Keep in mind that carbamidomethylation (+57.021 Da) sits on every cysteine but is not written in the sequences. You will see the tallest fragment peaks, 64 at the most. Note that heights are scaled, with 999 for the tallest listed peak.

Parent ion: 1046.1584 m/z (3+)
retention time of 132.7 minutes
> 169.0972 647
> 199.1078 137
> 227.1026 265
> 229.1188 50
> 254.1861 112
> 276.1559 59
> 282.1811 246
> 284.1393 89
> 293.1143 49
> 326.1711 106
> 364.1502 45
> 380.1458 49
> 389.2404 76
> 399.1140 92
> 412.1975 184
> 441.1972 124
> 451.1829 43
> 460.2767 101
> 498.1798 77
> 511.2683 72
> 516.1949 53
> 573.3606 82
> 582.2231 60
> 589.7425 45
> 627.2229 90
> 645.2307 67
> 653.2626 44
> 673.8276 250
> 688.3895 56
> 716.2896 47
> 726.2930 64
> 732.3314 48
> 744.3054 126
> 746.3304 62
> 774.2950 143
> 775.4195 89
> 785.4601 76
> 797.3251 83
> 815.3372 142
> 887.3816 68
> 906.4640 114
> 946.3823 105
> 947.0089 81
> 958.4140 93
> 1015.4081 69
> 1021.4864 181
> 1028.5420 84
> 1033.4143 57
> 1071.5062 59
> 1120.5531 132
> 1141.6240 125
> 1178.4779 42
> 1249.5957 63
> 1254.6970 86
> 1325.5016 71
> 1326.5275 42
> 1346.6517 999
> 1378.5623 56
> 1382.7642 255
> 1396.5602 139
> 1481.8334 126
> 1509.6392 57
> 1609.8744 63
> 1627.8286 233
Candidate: EGDDVEVAMSYEALPAIPEVDMSDIALEK, probability 0.99
Error: +0.6 ppm
Intensity explained: 72%
Bond coverage: 19 of 28
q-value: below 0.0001
Order not shown by the fragments: E1-V5, Y11-A13, P15-I17, E28-K29
Identified fragments: 169.10 [internal PA], 199.11 [internal PE-CO], 227.10 [internal PE], 229.12 [internal VE], 276.16 [y2], 282.18 [internal ALP], 293.11 [internal YE], 326.17 [internal PEV], 364.15 [internal YEA], 380.15 [internal SYE], 389.24 [y3], 399.11 [b4-H2O], 441.20 [internal PEVD], 451.18 [internal SYEA], 460.28 [y4], 498.18 [b5-H2O], 516.19 [b5], 573.36 [y5], 627.22 [b6-H2O], 645.23 [b6], 673.83 [y12++], 688.39 [y6], 726.29 [b7-H2O], 744.31 [b7], 775.42 [y7], 797.33 [b8-H2O], 815.34 [b8], 906.46 [y8], 946.38 [b9], 1015.41 [b10-H2O], 1021.49 [y9], 1033.41 [b10], 1120.55 [y10], 1178.48 [b11-H2O], 1249.60 [y11], 1346.65 [y12], 1378.56 [b13-H2O], 1396.56 [b13], 1509.64 [b14], 1627.83 [y15]

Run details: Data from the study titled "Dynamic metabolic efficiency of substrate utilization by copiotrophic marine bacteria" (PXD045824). Organisms in this study: Alteromonas macleodii and Ruegeria pomeroyi DSS-3. The sample: strain: DSS-3; material: cells; medium: acetate. Digestion enzyme: trypsin. Acquisition was done on Orbitrap Fusion.